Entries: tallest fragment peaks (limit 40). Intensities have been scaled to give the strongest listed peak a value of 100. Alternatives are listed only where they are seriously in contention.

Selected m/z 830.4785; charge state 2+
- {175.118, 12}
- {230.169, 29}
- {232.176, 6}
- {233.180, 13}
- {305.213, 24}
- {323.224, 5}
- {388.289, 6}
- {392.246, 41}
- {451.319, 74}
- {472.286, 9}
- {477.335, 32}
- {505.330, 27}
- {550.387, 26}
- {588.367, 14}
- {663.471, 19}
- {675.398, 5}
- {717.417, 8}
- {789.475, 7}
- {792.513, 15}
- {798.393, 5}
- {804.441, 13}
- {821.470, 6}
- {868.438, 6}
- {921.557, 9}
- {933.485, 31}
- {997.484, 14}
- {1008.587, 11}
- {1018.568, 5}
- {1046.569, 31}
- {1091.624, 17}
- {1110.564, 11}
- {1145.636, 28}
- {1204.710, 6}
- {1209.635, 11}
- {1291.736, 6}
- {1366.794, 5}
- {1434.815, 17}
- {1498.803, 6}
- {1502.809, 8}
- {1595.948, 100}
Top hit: [+304.2071]-SIM[+15.9949]SEELVK[+304.2071] (prob. 99%)
Modified residues: a TMTpro tag on the N-terminus, oxidation on M3 and a TMTpro tag on K9
Calculated mass: 1658.9410 Da
Intensity explained: 65%
Bond coverage: 8 of 8
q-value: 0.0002
Organism: Mus musculus
Precursor neutral mass: 1658.942 Da
Order taken from the database: none
What each peak is:
451.319 y1
392.246 b1
477.335 a2
1046.569 b7-CH4SO
933.485 b6-CH4SO
1145.636 b8-CH4SO
505.330 b2
550.387 y2
305.213 cleaved tag
663.471 y3
1091.624 y7-CH4SO
792.513 y4
997.484 b6
588.367 b3-CH4SO
804.441 b5-CH4SO
1008.587 y6
1110.564 b7
1209.635 b8
921.557 y5
868.438 b5
821.470 parent-H2O++
1204.710 y8-CH4SO
675.398 b4-CH4SO

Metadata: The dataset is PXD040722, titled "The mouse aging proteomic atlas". Organism: Mus musculus. Experimental condition: strain: C57BL/6J; genotype: wild type; mixed in run: ages 6, 15, 24 and 30 months. Protein digestion was performed with trypsin. Instrument for these spectra: Orbitrap Fusion Lumos.